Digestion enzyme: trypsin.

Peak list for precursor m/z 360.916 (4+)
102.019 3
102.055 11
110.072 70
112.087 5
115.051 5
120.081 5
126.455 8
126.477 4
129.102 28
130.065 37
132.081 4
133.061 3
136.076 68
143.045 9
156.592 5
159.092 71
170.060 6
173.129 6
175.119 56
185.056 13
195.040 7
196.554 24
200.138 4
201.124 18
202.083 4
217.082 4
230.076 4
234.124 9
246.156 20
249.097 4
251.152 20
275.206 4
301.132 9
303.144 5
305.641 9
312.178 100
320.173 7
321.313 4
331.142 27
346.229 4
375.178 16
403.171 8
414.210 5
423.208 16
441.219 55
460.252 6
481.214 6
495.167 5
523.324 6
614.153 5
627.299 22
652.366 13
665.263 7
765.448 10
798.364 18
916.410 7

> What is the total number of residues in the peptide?
Residues: 11.

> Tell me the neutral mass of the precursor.
Subtract 1.00728 from the m/z and multiply the result by 4: 1439.635 Da.

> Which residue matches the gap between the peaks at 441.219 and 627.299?
Measured gap 186.080 versus residue mass 186.079: a match to tryptophan (W).

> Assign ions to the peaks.
175.119 = y1 | 312.178 = y2 | 156.592 = y2^2+ | 441.219 = y3 | 627.299 = y4 | 798.364 = y6 | 481.214 = y7^2+ | 230.076 = b2 | 423.208 = y3-H2O | 305.641 = y4-NH3^2+ | 202.083 = a2 | 251.152 = LH internal | 414.210 = LHY internal | 102.055 = immonium E | 110.072 = immonium H | 112.087 = immonium R-NH3 | 136.076 = immonium Y | 159.092 = immonium W

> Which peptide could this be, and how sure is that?
DNLHYGNWEHR (confidence 0.99)

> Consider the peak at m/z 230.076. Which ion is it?
The identity of the m/z 230.076 peak is b2: the first 2 residues (DN), charge 1+.

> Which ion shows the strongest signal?
The m/z 312.178 peak is y2, meaning the last 2 residues (HR), charge 1+.

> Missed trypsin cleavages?
Missed cleavages: none.

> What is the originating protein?
alpha-glucosidase (SMACR_04391, A0A8S8ZR79), residues 592 to 602.